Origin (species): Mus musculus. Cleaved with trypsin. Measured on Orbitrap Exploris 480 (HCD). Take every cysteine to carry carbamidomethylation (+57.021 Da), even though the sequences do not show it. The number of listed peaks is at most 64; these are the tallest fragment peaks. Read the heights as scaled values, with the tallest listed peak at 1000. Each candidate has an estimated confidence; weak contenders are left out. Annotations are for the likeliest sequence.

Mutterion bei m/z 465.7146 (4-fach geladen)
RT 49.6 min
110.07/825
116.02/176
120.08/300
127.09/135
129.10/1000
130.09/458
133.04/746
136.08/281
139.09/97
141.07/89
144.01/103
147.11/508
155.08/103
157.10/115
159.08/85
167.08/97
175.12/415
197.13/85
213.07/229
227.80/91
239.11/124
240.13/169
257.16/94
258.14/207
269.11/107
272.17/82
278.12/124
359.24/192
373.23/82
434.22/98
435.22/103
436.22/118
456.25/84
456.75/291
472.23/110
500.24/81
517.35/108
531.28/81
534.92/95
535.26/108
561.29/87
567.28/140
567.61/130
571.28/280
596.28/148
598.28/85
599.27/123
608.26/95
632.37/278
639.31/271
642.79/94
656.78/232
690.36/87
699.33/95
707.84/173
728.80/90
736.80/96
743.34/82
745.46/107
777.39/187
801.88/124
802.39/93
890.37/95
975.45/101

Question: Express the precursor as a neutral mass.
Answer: Result 1858.829 Da; calc: (m/z − 1.00728) × 4.

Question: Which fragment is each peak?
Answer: 147.11 -> y_1 +K, 531.28 -> y_8²⁺, 639.31 -> y_10²⁺ +SE, 707.84 -> y_11²⁺ +H, 472.23 -> y_11³⁺, 801.88 -> y_13²⁺ +ST, 534.92 -> y_13³⁺, 567.28 -> y_14³⁺ +P, 599.27 -> b_10²⁺, 656.78 -> b_11²⁺ +D, 736.80 -> b_12²⁺ +C, 129.10 -> y_1-H2O, 130.09 -> y_1-NH3, 257.16 -> y_2-H2O, 258.14 -> y_2-NH3, 802.39 -> y_6-NH3, 699.33 -> y_11-NH3²⁺, 133.04 -> a_1, 110.07 -> H immonium, 535.26 -> y_13³⁺+i

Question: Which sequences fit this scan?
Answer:
1) CPSTHSEELRDCIQK (prob. 0.99)

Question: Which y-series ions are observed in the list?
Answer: y1, y8, y10, y11, y13 and y14.